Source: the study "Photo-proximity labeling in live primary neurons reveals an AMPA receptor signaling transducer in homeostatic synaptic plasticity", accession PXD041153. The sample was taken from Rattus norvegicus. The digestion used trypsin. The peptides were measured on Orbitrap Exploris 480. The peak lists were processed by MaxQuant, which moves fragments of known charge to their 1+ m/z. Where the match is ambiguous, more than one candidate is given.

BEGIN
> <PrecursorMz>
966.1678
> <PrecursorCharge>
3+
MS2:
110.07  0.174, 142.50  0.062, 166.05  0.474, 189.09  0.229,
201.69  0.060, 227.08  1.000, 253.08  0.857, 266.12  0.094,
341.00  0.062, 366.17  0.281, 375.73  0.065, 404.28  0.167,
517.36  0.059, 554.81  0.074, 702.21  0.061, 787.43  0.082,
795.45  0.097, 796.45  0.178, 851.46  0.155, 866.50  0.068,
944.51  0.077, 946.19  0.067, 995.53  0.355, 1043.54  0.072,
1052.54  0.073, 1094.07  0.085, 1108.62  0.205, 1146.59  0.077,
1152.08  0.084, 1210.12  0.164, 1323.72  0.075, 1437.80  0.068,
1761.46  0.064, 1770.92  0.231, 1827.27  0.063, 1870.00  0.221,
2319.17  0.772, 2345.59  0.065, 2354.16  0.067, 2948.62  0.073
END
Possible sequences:
#1 (tmtpro)-VLYDAEISQIHQSVTDTNVILSM(ox)	99%
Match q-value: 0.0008
Protein: Keratin, type II cytoskeletal 2 epidermal (KRT2, P35908)
Protein's organism: Homo sapiens
Precursor neutral mass: 2895.482 Da
Termini: one end was not made by the enzyme
Interpreted peaks: imm(H) at 110.07 | y1 at 166.05 | y2-CH4SO at 189.09 | y2 at 253.08 | internal-HQ at 266.12 | y3 at 366.17 | b1 at 404.28 | b2 at 517.36 | b11^2 at 787.43 | b4 at 795.45 | b12^2 at 851.46 | b5 at 866.50 | b14^2 at 944.51 | b6 at 995.53 | b16-H2O^2 at 1043.54 | b16^2 at 1052.54 | b17-H2O^2 at 1094.07 | b7 at 1108.62 | b9 at 1323.72 | b13-H2O at 1770.92 | b14-H2O at 1870.00 | b18 at 2319.17